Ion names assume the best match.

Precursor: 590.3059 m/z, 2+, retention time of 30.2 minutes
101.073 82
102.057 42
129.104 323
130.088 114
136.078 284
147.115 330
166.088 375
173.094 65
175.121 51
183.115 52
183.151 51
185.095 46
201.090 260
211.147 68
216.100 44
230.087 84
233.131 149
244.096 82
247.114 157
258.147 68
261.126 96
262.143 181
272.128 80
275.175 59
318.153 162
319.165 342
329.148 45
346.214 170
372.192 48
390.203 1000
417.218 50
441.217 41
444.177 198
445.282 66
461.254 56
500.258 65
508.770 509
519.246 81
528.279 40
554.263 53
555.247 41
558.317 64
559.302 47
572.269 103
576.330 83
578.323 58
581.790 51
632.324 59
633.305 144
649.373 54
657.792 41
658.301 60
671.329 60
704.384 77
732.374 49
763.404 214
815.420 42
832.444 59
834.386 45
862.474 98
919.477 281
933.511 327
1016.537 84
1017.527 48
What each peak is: 101.073 Q immonium; 129.104 y1-H2O; 130.088 y1-NH3; 136.078 Y immonium; 147.115 y1; 233.131 a2; 258.147 y2-NH3; 261.126 b2; 275.175 y2; 346.214 y3; 441.217 internal PSQQ; 445.282 y4; 500.258 y9-NH3²⁺; 508.770 y9²⁺; 559.302 y5-NH3; 576.330 y5; 581.790 prec-NH3²⁺; 671.329 internal PSQQMV; 704.384 y6; 815.420 y7-NH3; 832.444 y7; 834.386 b7; 919.477 y8; 1016.537 y9
Peptide matches:
1. YPSQQMVAQK (probable)
Modifications: none; Theoretical neutral mass: 1178.5754 Da; Intensity explained: 39%; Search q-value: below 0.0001; Residues the ladder does not order: none
Probable co-eluting peptide: VM[Oxidation]AVNAGSSSLK/2 at m/z 590.31, with 247.114 b2; 318.153 b3; 578.323 y6; 763.404 y8; 862.474 y9; 933.511 y10

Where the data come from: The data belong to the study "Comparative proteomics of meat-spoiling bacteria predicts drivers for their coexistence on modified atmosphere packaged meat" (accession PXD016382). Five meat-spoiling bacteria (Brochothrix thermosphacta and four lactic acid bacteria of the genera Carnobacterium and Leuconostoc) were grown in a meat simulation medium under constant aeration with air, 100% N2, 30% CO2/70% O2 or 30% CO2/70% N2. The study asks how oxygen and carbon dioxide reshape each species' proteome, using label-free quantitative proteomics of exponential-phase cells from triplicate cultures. Sample details: material: bacterial cells; medium: meat simulation medium; time: exponential growth phase. The proteins had been digested by trypsin. Measured on Q Exactive HF-X (HCD).